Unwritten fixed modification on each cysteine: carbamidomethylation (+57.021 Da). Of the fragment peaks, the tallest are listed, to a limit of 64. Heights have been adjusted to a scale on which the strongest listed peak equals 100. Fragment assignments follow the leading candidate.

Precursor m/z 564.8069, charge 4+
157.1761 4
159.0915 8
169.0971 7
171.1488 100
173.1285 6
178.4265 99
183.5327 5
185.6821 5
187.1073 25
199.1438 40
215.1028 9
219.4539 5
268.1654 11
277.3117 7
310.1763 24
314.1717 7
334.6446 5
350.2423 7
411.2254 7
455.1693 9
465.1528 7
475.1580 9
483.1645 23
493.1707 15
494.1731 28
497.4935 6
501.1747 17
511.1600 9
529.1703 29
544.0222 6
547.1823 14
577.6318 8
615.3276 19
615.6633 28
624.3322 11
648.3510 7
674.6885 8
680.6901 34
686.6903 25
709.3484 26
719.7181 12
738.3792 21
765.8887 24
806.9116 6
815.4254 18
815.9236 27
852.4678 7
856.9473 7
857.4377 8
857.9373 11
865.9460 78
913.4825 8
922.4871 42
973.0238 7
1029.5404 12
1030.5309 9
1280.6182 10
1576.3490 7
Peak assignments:
| m/z | ion |
|---|---|
| 159.0915 | immonium W |
| 171.1488 | a(2) |
| 187.1073 | int VS[Formyl]-CO |
| 199.1438 | b(2) |
| 215.1028 | int VS[Formyl] |
| 310.1763 | y(2) |
| 314.1717 | b(3) |
| 577.6318 | y(14)^3+ |
| 615.3276 | y(15)^3+ |
| 615.6633 | y(15)^3+ iso1 |
| 624.3322 | y(5) |
| 648.3510 | y(16)^3+ |
| 686.6903 | y(17)^3+ |
| 709.3484 | y(11)^2+ |
| 719.7181 | y(18)^3+ |
| 738.3792 | y(6) |
| 765.8887 | y(12)^2+ |
| 806.9116 | y(13)-NH3^2+ |
| 815.4254 | y(13)^2+ |
| 815.9236 | y(13)^2+ iso1 |
| 856.9473 | y(14)-H2O^2+ |
| 857.4377 | y(14)-NH3^2+ |
| 857.9373 | y(14)-NH3^2+ iso1 |
| 865.9460 | y(14)^2+ |
| 913.4825 | y(15)-H2O^2+ |
| 922.4871 | y(15)^2+ |
| 1029.5404 | y(17)^2+ |
| 1280.6182 | y(10) |
Candidate sequences:
1. VVS[Formyl]VLTVLHQDWLNGKEYK (0.85)
Mods: formylation on S3; Monoisotopic mass: 2255.1950 Da; Error: +1.5 ppm; Bond coverage: 12 of 18; Precursor neutral mass: 2255.198 Da

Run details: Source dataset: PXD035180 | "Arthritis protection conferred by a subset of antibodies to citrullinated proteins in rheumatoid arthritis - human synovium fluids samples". Source organism: Homo sapiens. Conditions of this sample: material: synovial fluid, immunoprecipitated; clinical group: rheumatoid arthritis. Proteolytic enzyme: trypsin. Acquisition: HCD on Orbitrap Fusion Lumos.